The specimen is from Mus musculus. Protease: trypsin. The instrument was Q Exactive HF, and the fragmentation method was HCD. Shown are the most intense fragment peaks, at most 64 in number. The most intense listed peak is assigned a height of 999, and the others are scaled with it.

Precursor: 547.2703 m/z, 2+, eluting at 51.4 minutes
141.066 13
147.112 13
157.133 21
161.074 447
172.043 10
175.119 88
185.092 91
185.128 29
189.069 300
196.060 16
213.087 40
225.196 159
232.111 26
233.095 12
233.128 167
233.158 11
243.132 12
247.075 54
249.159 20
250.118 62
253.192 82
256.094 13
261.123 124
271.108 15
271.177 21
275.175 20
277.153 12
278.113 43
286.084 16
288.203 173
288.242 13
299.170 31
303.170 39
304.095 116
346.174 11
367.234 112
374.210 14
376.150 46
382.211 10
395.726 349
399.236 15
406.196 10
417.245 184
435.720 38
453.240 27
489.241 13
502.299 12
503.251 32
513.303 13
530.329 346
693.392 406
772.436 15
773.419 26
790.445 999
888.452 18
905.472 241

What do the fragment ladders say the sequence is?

The precursor appears at m/z 547.2703 with charge 2+; its neutral mass is 1092.526 Da.

Reading from the C-terminal end, the y series starts at water plus a proton (19.018):
y1 175.119: +156.101 = R
y2 288.203: +113.084 = L/I
y3 417.245: +129.042 = E
y4 530.329: +113.084 = L/I
y5 693.392: +163.063 = Y
y6 790.445: +97.053 = P
y7 905.472: +115.027 = D
The last y ion falls 188.06 short of MH+, which corresponds to maybe G + M, or S + T; order not shown

b fragments, read from the N-terminus, starting with one proton (1.007):
b2 189.069: +188.062 = maybe G + M, or S + T; order not shown
b3 304.095: +115.026 = D

What the steps support is [188.062]DPYLELR; they leave the rest open. L is written for L/I.

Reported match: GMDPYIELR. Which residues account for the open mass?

188.062 = GM (calculated 188.062)
Whole peptide: calculated 1092.527 Da, measured 1092.526.

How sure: confident, 99%
Assignments:
790.445 → y6+
161.074 → a2+
693.392 → y5+
395.726 → y6++
530.329 → y4+
189.069 → b2+
905.472 → y7+
417.245 → y3+
288.203 → y2+
233.128 → internal PY-CO
261.123 → internal PY
304.095 → b3+
185.092 → internal DP-CO
175.119 → y1+
247.075 → internal MD
376.150 → internal DPY
213.087 → internal DP
503.251 → internal PYIE
453.240 → y7++
773.419 → y6-NH3+
271.177 → y2-NH3+
249.159 → internal YI-CO
888.452 → y7-NH3+
286.084 → b3-H2O+
399.236 → y3-H2O+
772.436 → y6-H2O+
374.210 → internal PYI
513.303 → y4-NH3+
243.132 → internal IE
277.153 → internal YI
406.196 → internal YIE